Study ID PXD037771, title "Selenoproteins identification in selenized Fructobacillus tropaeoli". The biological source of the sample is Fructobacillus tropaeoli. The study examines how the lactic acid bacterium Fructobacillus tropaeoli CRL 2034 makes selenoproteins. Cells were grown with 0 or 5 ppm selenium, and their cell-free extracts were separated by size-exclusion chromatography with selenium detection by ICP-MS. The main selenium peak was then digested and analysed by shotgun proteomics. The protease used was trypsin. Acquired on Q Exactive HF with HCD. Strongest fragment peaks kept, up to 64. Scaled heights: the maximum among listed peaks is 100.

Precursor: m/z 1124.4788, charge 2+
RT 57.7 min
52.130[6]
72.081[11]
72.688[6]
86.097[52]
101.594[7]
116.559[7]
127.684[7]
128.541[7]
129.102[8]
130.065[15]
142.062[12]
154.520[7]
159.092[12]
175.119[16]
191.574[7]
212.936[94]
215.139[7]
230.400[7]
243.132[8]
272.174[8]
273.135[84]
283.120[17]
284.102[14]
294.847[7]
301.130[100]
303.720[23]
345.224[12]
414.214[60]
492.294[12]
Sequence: NWIESDEYSGPDM(ox)TDFGLR
Match confidence: 90%
Chemical formula: C97H138N24O36S
Explained intensity: 62%
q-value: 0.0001
From protein: Thymidylate synthase (thyA, A0A3F3HFF1)
Protein positions: 91-109
Protein's organism: Fructobacillus tropaeoli
Neutral mass: 2246.943 Da
Peaks accounted for:
175.119  y1
345.224  y3
492.294  y4
301.130  b2
414.214  b3
283.120  b2-H2O
284.102  b2-NH3
273.135  a2
215.139  int(IE-CO)
243.132  int(IE)
86.097  L/I immonium
159.092  W immonium